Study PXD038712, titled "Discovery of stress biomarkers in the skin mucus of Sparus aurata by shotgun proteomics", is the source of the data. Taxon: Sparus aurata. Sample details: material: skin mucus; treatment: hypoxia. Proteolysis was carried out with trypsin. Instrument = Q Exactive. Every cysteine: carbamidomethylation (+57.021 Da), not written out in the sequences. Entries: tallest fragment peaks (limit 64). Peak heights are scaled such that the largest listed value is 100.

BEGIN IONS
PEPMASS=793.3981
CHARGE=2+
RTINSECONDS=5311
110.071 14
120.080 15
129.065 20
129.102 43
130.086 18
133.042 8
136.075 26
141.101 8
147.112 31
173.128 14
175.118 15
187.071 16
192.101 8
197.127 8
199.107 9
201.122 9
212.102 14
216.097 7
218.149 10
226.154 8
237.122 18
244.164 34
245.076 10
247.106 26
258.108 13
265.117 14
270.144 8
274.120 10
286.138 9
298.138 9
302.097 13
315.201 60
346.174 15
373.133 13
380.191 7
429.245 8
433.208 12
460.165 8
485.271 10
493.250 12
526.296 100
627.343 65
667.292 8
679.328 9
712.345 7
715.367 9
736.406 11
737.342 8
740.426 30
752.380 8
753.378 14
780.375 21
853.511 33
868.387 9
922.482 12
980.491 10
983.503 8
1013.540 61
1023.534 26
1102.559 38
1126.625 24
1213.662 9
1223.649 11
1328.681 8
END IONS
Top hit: AGEDSLCLLTPNPAK
Probability correct: 99%
Alternative assignments: -
Mods: only the fixed ones
Chemical formula: C67H112N18O24S
Calculated monoisotopic mass: 1584.7818 Da
Error: -0.1 ppm
Explained intensity: 56%
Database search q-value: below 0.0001
Taxon: Sparus aurata
Labelled peaks:
y1 +K: 147.112
y2 +A: 218.149
y3 +P: 315.201
y4 +N: 429.245
y5 +P: 526.296
y6 +T: 627.343
y7 +L: 740.426
y8 +L: 853.511
y9 +C: 1013.540
y10 +L: 1126.625
y11 +S: 1213.662
y12 +D: 1328.681
b2 +AG: 129.065
b3 +E: 258.108
b4 +D: 373.133
b5 +S: 460.165
y1-H2O: 129.102
y1-NH3: 130.086
y2-NH3: 201.122
internal GE: 187.071
internal TP: 199.107
internal PN: 212.102
internal ED: 245.076
internal LC: 274.120
internal GED: 302.097
internal PNPA: 380.191
imm. C(cam): 133.042